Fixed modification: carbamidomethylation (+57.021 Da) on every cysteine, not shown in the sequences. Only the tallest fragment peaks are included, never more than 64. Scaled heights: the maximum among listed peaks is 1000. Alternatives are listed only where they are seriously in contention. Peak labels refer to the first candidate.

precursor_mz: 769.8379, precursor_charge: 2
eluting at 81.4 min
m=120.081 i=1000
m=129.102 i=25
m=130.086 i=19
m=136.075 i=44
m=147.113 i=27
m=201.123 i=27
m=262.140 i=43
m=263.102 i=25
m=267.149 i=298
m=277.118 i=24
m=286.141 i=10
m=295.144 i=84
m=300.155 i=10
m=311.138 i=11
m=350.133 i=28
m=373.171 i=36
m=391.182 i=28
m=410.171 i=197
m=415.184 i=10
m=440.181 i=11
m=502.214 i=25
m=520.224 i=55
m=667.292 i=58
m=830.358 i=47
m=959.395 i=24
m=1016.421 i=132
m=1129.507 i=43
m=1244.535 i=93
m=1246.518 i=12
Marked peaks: 120.081 = imm F; 267.149 = a2; 410.171 = b3; 1016.421 = y8; 1244.535 = y10; 295.144 = b2; 667.292 = y5; 520.224 = y4; 830.358 = y6; 136.075 = imm Y; 1129.507 = y9; 262.140 = y2; 373.171 = y3-H2O; 391.182 = y3; 350.133 = int. GEY; 147.113 = y1; 263.102 = int. FD; 502.214 = y4-H2O; 129.102 = y1-H2O; 959.395 = y7; 277.118 = int. FE; 130.086 = y1-NH3; 311.138 = int. YF; 440.181 = int. EYF; 300.155 = int. LGE; 415.184 = int. DLGE; 286.141 = int. DLG
Interpretation: FFDLGEYFEEDK (0.99)
Modified residues: none | Theoretical neutral mass: 1537.6613 Da | Precursor mass error: -0.0 ppm | Cleavages seen: 10 of 11 | Precursor neutral mass: 1537.661 Da

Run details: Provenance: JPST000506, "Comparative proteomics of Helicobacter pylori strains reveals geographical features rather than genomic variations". The sample: organism: Helicobacter pylori. The protease used was trypsin.